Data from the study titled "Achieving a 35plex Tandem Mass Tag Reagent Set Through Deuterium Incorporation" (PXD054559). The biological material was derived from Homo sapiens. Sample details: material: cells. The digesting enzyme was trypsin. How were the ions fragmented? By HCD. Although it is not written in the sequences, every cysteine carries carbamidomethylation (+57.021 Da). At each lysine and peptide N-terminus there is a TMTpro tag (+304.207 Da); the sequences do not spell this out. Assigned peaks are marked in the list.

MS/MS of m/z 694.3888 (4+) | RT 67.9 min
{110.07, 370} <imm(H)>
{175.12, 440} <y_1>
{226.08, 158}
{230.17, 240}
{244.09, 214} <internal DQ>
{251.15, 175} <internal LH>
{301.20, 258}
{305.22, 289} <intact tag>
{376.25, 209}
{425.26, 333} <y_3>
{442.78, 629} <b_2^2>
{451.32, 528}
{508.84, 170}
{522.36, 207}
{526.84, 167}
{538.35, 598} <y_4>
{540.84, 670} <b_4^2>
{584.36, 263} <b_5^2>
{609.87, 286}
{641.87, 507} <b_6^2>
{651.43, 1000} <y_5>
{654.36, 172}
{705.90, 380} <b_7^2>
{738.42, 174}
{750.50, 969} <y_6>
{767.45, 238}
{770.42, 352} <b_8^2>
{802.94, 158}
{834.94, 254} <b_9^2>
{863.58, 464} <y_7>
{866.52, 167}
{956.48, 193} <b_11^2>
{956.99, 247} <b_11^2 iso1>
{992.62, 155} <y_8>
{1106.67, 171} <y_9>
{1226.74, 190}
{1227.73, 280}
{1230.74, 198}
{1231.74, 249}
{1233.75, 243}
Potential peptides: {"M(ox)KPVSDQEENELVILHLR": "near certain"}
Modified residues: oxidation on M1; Molecular formula: C109[13C]14H206N28[15N]4O37S; Calculated monoisotopic mass: 2773.5293 Da; Intensity explained: 67%; Bond coverage: 14 of 17; Species: Homo sapiens; Order not fixed by the main ion series: M1-K2, P3-V4, H16-L17